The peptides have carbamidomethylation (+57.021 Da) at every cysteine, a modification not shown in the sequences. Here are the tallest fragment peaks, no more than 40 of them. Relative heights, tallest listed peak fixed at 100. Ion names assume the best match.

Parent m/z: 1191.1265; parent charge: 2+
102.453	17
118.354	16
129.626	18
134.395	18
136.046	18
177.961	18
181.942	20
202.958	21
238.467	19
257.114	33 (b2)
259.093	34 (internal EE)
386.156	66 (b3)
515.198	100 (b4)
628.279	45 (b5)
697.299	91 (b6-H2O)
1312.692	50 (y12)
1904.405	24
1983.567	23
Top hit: (fo)-EVEEISLLQPQVEESVLNLGK (confidence 40%); alternatively something else (confidence 60%)

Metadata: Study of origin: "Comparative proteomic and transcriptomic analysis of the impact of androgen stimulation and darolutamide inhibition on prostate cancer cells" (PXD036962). The sample under study is from Homo sapiens. Recorded for this sample: strain: VCaP; material: prostate cancer cell line. Protein cleavage by trypsin. Run on Q Exactive Plus, fragmented with HCD.